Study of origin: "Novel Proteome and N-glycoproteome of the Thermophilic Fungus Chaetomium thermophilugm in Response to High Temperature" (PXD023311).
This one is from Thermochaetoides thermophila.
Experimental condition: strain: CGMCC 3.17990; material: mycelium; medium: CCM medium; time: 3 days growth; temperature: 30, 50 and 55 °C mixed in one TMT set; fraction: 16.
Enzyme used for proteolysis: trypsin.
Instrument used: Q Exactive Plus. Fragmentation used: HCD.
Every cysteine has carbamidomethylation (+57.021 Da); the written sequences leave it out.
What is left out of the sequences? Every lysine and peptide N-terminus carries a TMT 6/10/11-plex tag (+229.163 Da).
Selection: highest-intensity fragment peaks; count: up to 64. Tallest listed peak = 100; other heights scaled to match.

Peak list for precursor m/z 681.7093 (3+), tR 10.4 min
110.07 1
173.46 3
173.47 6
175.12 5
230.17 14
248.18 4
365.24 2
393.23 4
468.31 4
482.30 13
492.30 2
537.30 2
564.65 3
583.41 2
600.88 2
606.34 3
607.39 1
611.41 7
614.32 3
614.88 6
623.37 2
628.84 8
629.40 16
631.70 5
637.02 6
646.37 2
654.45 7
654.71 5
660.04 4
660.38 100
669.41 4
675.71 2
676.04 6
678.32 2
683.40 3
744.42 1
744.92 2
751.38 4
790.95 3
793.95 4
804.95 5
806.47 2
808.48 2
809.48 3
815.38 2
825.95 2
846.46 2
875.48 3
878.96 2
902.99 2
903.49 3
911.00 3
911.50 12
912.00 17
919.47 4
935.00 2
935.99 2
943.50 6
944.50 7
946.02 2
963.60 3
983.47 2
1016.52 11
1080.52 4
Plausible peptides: {"YVNKPPAHGGEM[Oxidation]LR": "99%"}
Modifications: oxidation on M12
Mass error: -3.7 ppm
Cleavages seen: 9 of 13
Labelled peaks:
ion	m/z
y1 +R	175.12
y6	678.32
y7 +H	815.38
y9 +PA	983.47
y10 +P	1080.52
y13++ +VNK	825.95
b1 +Y	393.23
b2 +V	492.30
b3 +N	606.34
b4 +K	963.60
b4++	482.30
b7++ +PPA	614.88
b8++ +H	683.40
b11++ +GGE	804.95
y6-CH4SO	614.32
y7-CH4SO	751.38
y9-CH4SO	919.47
y10-CH4SO	1016.52
y13-CH4SO++	793.95
a1	365.24
precursor-CH4SO+++	660.38
precursor-H2O+++	675.71
precursor-NH3+++	676.04
immonium H	110.07
whole tag	230.17